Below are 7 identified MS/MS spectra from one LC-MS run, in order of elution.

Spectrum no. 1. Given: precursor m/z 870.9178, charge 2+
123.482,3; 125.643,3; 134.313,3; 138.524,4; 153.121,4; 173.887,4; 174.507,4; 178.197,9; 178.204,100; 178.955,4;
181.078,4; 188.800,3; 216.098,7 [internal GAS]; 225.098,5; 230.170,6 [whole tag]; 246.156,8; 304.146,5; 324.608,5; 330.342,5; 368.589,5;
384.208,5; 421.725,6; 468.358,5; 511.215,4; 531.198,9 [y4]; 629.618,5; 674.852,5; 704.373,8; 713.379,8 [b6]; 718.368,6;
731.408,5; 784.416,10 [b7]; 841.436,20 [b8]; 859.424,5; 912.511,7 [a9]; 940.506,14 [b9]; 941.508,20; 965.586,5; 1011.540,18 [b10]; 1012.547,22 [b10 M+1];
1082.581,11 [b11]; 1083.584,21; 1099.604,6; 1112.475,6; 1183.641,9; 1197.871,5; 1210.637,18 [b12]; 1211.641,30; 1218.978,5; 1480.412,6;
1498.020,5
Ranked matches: {"(+229.16)-GPNGASAGVAAQHSQC(+57.02)": "good"}
Calculated monoisotopic mass: 1739.8212 Da | Bonds covered: 7 of 15 | Residues whose order the peaks leave open: G1-S6, H13-C16

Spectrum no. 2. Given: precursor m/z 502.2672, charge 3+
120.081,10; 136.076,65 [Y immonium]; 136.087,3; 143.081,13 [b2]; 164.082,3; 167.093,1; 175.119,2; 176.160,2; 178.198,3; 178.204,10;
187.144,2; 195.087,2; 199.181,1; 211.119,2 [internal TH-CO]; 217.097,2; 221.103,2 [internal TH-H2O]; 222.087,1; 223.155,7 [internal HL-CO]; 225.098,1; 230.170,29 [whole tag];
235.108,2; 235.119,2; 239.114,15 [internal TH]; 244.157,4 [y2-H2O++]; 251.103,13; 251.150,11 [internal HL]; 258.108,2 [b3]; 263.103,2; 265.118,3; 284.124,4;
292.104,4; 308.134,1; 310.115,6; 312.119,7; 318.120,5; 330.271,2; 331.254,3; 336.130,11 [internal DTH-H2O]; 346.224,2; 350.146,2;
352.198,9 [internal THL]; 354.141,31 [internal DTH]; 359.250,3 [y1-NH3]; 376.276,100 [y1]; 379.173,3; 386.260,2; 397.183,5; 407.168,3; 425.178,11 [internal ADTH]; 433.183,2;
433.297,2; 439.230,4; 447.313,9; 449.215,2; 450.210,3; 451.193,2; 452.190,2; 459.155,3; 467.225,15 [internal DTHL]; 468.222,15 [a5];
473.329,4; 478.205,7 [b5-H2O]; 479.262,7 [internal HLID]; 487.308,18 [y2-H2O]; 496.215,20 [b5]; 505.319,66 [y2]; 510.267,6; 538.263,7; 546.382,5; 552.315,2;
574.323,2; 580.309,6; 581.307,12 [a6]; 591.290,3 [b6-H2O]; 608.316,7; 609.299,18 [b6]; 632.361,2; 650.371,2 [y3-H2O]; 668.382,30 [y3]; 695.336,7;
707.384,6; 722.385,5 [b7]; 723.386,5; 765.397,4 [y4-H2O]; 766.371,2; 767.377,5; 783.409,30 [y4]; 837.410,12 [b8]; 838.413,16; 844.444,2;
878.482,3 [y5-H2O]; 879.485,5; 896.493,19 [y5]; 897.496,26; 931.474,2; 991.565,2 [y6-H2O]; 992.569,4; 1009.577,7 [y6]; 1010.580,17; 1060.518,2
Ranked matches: {"AADTHLIDYEK(+229.16)": "firm"}
Calculated monoisotopic mass: 1503.7772 Da | Bonds covered: 8 of 10 | Residues whose order the peaks leave open: T4-H5

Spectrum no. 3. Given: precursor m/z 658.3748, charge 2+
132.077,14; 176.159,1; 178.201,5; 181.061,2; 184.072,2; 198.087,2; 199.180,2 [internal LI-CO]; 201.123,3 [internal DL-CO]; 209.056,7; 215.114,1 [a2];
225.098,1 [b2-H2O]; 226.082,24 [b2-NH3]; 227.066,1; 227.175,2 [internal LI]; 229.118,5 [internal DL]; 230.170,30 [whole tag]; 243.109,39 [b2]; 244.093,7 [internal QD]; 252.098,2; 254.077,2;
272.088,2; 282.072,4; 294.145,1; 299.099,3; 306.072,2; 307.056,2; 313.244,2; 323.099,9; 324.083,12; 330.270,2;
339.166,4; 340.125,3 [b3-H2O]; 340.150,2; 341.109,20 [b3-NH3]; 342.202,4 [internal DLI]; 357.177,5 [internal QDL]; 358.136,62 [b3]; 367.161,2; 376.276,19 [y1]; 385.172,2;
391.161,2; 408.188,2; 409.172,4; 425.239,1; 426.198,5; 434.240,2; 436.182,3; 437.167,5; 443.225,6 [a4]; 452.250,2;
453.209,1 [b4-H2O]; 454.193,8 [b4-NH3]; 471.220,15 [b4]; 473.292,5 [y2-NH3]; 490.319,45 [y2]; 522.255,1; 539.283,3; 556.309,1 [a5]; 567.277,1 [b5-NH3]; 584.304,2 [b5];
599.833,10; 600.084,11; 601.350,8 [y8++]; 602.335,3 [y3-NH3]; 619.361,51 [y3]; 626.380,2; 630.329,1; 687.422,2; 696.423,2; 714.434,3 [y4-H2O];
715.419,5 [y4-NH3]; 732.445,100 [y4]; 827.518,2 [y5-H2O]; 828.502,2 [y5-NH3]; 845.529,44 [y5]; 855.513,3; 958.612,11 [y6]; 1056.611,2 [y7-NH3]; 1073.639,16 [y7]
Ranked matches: {"NQDLILENK(+229.16)": "firm"}
Calculated monoisotopic mass: 1314.7346 Da | Bonds covered: 8 of 8 | Residues whose order the peaks leave open: none

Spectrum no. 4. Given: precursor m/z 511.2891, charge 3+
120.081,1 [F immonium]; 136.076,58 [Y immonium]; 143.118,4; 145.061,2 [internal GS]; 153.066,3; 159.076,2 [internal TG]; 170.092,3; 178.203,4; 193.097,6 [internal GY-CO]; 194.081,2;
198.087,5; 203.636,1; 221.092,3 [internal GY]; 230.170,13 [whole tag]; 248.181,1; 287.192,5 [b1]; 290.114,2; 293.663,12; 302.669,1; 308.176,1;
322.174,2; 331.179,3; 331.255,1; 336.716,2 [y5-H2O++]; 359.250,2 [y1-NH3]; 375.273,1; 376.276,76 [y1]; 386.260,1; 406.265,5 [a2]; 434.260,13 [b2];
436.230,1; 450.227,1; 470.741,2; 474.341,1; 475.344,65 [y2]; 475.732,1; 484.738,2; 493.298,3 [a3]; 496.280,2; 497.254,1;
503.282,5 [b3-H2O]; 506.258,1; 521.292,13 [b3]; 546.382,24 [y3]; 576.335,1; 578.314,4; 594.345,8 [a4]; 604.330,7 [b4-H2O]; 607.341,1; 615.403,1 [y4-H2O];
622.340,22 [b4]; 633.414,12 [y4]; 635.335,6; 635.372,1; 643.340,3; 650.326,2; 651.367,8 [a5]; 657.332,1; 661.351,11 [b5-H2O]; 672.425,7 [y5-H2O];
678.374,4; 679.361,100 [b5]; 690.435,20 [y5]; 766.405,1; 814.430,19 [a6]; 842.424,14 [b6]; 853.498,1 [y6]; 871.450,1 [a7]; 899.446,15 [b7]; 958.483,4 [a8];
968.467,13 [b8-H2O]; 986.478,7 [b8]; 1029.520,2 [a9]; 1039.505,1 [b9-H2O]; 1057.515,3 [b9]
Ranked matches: {"(+229.16)-GFSTGYGSAVK(+229.16)": "firm"}
Calculated monoisotopic mass: 1530.8448 Da | Bonds covered: 10 of 10 | Residues whose order the peaks leave open: none

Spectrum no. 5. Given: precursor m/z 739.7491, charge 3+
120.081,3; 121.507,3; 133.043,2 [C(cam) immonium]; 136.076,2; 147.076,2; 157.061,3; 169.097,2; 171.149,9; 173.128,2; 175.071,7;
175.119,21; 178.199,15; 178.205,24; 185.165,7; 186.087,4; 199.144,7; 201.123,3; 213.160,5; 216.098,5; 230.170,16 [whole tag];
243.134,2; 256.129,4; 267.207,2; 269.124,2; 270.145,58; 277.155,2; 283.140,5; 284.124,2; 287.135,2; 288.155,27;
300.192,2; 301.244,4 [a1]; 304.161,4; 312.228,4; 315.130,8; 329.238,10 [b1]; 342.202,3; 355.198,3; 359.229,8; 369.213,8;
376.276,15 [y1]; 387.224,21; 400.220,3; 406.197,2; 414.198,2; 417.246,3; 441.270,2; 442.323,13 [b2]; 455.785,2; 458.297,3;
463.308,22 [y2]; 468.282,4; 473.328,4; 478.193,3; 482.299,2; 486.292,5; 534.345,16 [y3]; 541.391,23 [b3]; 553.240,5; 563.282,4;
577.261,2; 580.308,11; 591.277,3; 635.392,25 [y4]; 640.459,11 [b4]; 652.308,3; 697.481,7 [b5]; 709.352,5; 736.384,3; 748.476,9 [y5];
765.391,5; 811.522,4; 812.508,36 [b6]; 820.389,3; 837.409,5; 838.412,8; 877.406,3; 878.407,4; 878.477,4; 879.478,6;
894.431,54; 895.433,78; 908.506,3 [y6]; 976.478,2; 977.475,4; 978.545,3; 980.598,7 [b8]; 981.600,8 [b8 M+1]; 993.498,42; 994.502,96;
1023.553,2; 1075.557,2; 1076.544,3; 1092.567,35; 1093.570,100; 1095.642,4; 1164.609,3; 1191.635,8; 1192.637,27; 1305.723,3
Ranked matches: {"(+229.16)-VIVVGN(+0.98)PANTNC(+57.02)LTASK(+229.16)": "firm"}
Calculated monoisotopic mass: 2216.2240 Da | Bonds covered: 13 of 16 | Residues whose order the peaks leave open: P7-A8, N9-N11

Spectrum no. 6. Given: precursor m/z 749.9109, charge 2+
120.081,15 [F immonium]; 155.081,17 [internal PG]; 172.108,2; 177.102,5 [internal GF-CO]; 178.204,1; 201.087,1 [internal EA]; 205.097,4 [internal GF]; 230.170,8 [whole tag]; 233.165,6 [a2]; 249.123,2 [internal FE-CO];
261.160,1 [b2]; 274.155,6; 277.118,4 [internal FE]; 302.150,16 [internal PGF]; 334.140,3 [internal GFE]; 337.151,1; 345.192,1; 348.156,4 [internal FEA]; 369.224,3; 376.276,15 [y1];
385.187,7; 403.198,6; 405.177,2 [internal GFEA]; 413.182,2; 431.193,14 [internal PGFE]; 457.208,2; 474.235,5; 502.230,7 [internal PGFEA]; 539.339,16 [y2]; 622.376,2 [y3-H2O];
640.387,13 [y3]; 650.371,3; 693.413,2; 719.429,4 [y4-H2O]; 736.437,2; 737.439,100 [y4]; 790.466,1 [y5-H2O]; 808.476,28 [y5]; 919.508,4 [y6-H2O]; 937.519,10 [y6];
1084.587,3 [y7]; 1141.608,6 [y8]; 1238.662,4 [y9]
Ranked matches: {"FLPGFEAPTYK(+229.16)": "firm"}
Calculated monoisotopic mass: 1497.8071 Da | Bonds covered: 9 of 10 | Residues whose order the peaks leave open: F1-L2

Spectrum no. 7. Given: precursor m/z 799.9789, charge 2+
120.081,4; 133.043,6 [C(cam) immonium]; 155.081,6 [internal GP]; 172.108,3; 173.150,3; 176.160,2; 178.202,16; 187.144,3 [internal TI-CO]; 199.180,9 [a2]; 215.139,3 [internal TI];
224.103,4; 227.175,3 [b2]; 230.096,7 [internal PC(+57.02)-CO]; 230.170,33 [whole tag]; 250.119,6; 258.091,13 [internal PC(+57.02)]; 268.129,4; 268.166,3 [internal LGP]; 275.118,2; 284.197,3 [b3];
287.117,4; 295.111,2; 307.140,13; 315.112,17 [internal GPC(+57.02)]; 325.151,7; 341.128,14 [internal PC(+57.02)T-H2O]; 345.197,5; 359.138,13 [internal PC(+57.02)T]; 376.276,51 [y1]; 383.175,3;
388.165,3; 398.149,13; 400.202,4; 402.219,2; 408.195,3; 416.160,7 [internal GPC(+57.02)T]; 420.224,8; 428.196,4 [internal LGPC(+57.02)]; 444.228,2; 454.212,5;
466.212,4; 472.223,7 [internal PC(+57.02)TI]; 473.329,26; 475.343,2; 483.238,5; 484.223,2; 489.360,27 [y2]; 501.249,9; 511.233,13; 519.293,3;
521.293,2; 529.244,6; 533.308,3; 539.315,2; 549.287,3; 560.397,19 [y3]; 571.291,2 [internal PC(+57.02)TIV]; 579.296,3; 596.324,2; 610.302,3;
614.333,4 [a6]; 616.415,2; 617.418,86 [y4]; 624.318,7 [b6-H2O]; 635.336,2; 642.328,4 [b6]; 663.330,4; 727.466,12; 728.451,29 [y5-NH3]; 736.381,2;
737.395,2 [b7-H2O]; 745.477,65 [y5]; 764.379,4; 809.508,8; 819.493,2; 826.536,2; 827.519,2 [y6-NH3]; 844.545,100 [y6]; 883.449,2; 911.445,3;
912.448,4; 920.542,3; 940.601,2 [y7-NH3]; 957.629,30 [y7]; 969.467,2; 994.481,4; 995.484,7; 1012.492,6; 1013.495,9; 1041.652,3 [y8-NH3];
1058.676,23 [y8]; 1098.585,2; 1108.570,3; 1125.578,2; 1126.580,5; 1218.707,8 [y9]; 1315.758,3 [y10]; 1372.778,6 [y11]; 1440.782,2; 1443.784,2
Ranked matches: {"ILGPC(+57.02)TIVQGALK(+229.16)": "firm"}
Calculated monoisotopic mass: 1597.9428 Da | Bonds covered: 11 of 12 | Residues whose order the peaks leave open: none

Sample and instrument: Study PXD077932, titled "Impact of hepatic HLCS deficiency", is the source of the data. Derived from Mus musculus. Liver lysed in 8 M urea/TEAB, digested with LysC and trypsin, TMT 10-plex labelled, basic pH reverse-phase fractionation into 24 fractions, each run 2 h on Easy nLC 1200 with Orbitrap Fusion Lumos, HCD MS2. Sample details: run type: fraction series; material: liver; genotype: Hlcs floxed; time: 24 h fasted; tmt mix: eGFP-injected control and iCre-injected Hlcs liver knockout; fraction: 9. Cleavage enzyme: trypsin. Fragmentation: HCD; instrument: Orbitrap Fusion Lumos.